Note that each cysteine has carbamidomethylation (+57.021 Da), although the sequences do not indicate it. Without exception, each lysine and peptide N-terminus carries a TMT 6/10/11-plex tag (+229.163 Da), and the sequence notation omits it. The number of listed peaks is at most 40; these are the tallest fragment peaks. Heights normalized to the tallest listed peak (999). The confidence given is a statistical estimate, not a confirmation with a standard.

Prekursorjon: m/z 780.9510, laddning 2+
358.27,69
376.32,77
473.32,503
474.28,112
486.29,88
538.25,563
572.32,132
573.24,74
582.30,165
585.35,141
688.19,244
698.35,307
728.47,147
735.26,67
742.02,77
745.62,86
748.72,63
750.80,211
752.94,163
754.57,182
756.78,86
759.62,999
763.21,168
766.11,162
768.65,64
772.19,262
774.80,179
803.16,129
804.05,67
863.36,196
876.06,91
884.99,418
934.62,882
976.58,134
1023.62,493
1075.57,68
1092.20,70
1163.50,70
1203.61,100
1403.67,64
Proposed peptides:
- QQVLPLDSIYR 0.99
Modified residues: only the fixed ones; Elemental formula: C68[13C]4H118N17[15N]O20; Monoisotopic mass: 1559.8874 Da; Mass error: +0.0 ppm; Bond coverage: 6 of 10; Protein: Structural maintenance of chromosomes flexible hinge domain-containing protein 1 (Smchd1, Q6P5D8); Protein positions: 1772-1782; Organism: Mus musculus; Measured neutral mass: 1559.887 Da; Order not fixed by the main ion series: L6-D7, S8-R11
Assignments:
358.27,69 [b1]
376.32,77 [?]
473.32,503 [?]
474.28,112 [?]
486.29,88 [b2]
538.25,563 [y4]
572.32,132 [?]
573.24,74 [?]
582.30,165 [?]
585.35,141 [b3]
688.19,244 [?]
698.35,307 [b4]
728.47,147 [?]
735.26,67 [?]
742.02,77 [?]
745.62,86 [?]
748.72,63 [?]
750.80,211 [?]
752.94,163 [?]
754.57,182 [?]
756.78,86 [?]
759.62,999 [?]
763.21,168 [?]
766.11,162 [y6]
768.65,64 [?]
772.19,262 [precursor-18^2+]
774.80,179 [?]
803.16,129 [?]
804.05,67 [?]
863.36,196 [y7]
876.06,91 [?]
884.99,418 [?]
934.62,882 [?]
976.58,134 [y8]
1023.62,493 [b7]
1075.57,68 [y9]
1092.20,70 [?]
1163.50,70 [?]
1203.61,100 [y10]
1403.67,64 [?]

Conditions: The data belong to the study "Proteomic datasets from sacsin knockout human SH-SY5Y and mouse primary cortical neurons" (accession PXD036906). Origin (species): Mus musculus. Proteolysis: trypsin. Fragmentation mode: CID. Fragments were measured at unit resolution, so match them within 0.5 m/z.